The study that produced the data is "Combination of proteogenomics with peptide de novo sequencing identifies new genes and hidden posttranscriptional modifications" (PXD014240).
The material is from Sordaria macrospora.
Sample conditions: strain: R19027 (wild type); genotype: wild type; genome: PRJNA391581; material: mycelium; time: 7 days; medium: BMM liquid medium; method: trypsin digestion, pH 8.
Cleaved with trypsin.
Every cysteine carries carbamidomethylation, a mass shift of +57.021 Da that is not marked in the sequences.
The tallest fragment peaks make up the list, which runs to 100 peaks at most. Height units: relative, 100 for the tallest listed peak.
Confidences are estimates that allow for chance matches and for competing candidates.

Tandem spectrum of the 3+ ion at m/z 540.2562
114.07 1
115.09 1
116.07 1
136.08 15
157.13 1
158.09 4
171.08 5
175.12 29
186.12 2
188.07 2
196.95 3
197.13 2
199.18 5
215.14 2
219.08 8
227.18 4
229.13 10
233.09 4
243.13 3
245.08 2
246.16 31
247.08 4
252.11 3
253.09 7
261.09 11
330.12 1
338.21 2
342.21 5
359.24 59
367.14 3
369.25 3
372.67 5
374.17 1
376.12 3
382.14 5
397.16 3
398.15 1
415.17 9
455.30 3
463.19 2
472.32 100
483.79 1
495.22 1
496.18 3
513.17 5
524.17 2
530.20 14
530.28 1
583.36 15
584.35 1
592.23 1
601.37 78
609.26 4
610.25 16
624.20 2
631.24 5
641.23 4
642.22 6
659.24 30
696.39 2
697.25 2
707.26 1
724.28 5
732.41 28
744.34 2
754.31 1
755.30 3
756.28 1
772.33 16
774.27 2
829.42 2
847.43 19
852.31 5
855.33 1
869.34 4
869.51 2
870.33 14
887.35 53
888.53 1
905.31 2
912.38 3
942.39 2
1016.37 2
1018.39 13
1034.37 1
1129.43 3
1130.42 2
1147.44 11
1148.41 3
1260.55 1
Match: YNHDELDMELLAR
ID confidence: 99%
Monoisotopic mass: 1617.7457 Da; Precursor error: +0.7 ppm; Matched intensity: 87%; Bond coverage: 10 of 12; Organism: Sordaria macrospora; Observed mass: 1617.747 Da; Order not shown by the fragments: Y1-H3
Peak annotations: 175.12 = y1, 246.16 = y2, 359.24 = y3, 472.32 = y4, 601.37 = y5, 732.41 = y6, 847.43 = y7, 415.17 = b3, 530.20 = b4, 659.24 = b5, 330.12 = b5^2, 772.33 = b6, 887.35 = b7, 1018.39 = b8, 1147.44 = b9, 158.09 = y1-17, 229.13 = y2-17, 342.21 = y3-17, 455.30 = y4-17, 583.36 = y5-18, 829.42 = y7-18, 261.09 = b2-17, 397.16 = b3-18, 398.15 = b3-17, 513.17 = b4-17, 641.23 = b5-18, 642.22 = b5-17, 754.31 = b6-18, 755.30 = b6-17, 869.34 = b7-18, 870.33 = b7-17, 1129.43 = b9-18, 1130.42 = b9-17, 631.24 = a5, 744.34 = a6, 199.18 = LL-28 internal, 215.14 = EL-28 internal, 219.08 = DM-28 internal, 227.18 = LL internal, 243.13 = EL internal, 245.08 = DE internal, 247.08 = DM internal, 252.11 = NH internal, 253.09 = HD internal, 367.14 = NHD internal, 374.17 = MEL internal, 376.12 = DME internal, 382.14 = HDE internal, 495.22 = HDEL internal, 496.18 = NHDE internal, 136.08 = imm(Y)